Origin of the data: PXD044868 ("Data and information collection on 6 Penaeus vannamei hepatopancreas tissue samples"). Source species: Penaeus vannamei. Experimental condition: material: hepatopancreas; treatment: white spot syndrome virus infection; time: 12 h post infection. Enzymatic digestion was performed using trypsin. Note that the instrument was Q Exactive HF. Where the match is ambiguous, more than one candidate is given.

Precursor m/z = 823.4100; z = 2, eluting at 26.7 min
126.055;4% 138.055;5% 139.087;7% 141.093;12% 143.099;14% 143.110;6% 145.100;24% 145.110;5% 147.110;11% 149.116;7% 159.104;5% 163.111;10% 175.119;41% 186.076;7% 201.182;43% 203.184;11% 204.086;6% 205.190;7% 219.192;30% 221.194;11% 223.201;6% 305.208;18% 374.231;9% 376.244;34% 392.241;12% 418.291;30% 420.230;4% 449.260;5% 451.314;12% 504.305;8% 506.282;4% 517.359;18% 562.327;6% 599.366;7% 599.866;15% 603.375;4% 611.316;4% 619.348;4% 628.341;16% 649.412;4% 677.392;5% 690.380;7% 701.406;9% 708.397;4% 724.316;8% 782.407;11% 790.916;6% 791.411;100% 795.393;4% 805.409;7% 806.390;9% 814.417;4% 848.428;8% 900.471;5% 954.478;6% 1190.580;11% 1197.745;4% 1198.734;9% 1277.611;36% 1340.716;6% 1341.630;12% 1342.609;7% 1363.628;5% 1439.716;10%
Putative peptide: (+304.21)-SGGTTM(+15.99)YPGLADR
Chance of being right: 50%
Alternative assignments: (+304.21)-SGGTTM(+15.99)YPGIADR - 50%
Mass alone cannot separate the I and L versions.
Precursor neutral mass: 1644.805 Da
Interpreted peaks, taking the likeliest candidate:
y7: 791.411
y1: 175.119
y6: 628.341
b1: 392.241
y12-CH4SO: 1190.580
b5-H2O: 690.380
b7-CH4SO: 954.478
b2: 449.260
y6-NH3: 611.316
b5: 708.397
p-H2O++: 814.417
b3: 506.282